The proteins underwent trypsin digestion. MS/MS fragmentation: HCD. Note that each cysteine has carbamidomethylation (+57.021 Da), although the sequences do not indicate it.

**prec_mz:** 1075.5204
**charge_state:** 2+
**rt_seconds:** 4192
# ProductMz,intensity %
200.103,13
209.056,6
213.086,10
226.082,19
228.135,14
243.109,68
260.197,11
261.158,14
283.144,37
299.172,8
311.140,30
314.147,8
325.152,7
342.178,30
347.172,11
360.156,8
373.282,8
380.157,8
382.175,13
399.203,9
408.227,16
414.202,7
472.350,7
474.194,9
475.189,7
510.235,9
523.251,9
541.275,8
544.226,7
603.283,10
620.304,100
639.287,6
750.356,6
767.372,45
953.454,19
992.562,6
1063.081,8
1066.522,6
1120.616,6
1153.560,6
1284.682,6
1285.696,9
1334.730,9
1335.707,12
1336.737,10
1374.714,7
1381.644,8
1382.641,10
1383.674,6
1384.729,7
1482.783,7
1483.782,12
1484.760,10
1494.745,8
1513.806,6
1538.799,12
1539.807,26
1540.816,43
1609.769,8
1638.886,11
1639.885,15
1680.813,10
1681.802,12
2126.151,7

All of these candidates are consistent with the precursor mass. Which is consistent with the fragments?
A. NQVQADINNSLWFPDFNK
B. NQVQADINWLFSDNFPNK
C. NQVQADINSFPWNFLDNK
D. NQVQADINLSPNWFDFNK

NQVQADINNSLWFPDFNK, listed as A.

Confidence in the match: 0.99
Fragment annotation:
internal-QA	200.103
internal-PD	213.086
b2-17	226.082
internal-QV	228.135
b2	243.109
y2	261.158
internal-VQA	299.172
b3-17	325.152
b3	342.178
internal-FPD	360.156
y3	408.227
internal-VQAD	414.202
y4	523.251
b5	541.275
y5-17	603.283
y5	620.304
y6-17	750.356
y6	767.372
y7	953.454
y8	1066.522
y9	1153.560
y11	1381.644
y11 isotope	1382.641
b12	1383.674
y12	1494.745
y13	1609.769
y14	1680.813